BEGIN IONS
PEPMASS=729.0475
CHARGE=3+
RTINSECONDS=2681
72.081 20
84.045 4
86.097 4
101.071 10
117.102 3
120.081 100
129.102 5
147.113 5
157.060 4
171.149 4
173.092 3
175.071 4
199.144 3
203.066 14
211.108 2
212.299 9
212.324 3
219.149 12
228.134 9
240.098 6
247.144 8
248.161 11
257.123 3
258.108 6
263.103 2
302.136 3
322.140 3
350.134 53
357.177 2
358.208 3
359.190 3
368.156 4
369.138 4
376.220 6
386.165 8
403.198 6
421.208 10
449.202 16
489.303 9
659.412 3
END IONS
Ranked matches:
- SDFVVQEQQLGTGHAVLQTK, good
Molecular formula: C95H153N27O32; Error: +1.5 ppm; Share of listed intensity explained: 90%; Bonds covered: 8 of 19; Measured neutral mass: 2184.121 Da
Ion assignments:
m/z 120.081: F immonium
m/z 350.134: b3
m/z 72.081: V immonium
m/z 449.202: b4
m/z 203.066: b2
m/z 219.149: int FV-CO
m/z 248.161: y2
m/z 421.208: a4
m/z 101.071: Q immonium
m/z 228.134: int VQ
m/z 489.303: y4
m/z 247.144: int FV
m/z 386.165: int QEQ
m/z 240.098: int QE-H2O
m/z 258.108: int QE
m/z 376.220: y3
m/z 147.113: y1
m/z 129.102: y1-H2O
m/z 368.156: int QEQ-H2O
m/z 86.097: L/I immonium
m/z 175.071: a2
m/z 84.045: E-H2O immonium
m/z 171.149: int VV-CO
m/z 359.190: y3-NH3
m/z 199.144: int VV
m/z 257.123: int QQ
m/z 358.208: y3-H2O
m/z 659.412: y6
m/z 322.140: a3
m/z 263.103: int DF
m/z 357.177: int VQE

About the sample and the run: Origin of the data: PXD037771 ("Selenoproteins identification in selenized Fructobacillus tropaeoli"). Material from Fructobacillus tropaeoli was analysed. Sample details: strain: CRL 2034; material: cell-free extract; medium: MRSf; time: 24 h growth; extract: size-exclusion chromatography selenium peak fraction, trypsin digest. Protein digestion was performed with trypsin. Precursors were fragmented using HCD; instrument: Q Exactive HF.